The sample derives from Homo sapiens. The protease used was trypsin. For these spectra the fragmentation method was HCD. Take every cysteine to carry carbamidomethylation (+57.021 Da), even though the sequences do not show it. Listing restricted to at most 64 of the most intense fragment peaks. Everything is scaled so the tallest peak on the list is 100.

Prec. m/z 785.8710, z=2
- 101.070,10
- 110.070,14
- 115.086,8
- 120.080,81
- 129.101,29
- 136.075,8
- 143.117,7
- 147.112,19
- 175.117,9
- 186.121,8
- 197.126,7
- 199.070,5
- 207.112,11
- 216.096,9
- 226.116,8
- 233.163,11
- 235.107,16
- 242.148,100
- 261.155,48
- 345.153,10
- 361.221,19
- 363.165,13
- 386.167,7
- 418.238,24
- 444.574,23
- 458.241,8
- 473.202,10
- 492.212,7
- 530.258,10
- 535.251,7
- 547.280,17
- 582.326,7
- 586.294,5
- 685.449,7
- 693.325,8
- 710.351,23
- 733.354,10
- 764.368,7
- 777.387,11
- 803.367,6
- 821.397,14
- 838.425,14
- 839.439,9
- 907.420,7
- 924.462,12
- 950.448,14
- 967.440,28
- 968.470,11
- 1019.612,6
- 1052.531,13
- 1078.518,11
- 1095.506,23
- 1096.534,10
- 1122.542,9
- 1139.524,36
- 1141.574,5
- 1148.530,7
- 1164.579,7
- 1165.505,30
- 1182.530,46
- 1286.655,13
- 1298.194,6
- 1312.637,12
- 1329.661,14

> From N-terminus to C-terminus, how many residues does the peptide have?
Residues: 13.

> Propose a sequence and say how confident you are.
AGLFSQEQYERN[Deamidated]K (0.98)

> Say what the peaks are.
147.112: y1
418.238: y3
547.280: y4
710.351: y5
967.440: y7
1095.506: y8
1182.530: y9
242.148: b3
733.354: b7
129.101: y1-H2O
530.258: y4-NH3
693.325: y5-NH3
1165.505: y9-NH3
458.241: b5-H2O
586.294: b6-H2O
101.070: a2
207.112: int(FS-CO)
216.096: int(SQ)
235.107: int(FS)
345.153: int(FSQ-H2O)
363.165: int(FSQ)
386.167: int(QEQ)
120.080: F immonium
136.075: Y immonium

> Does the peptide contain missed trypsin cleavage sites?
1 found, after R11.

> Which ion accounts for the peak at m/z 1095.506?
The peak at m/z 1095.506 is assigned to y8, which represents the last 8 residues (QEQYERNK), charge 1+.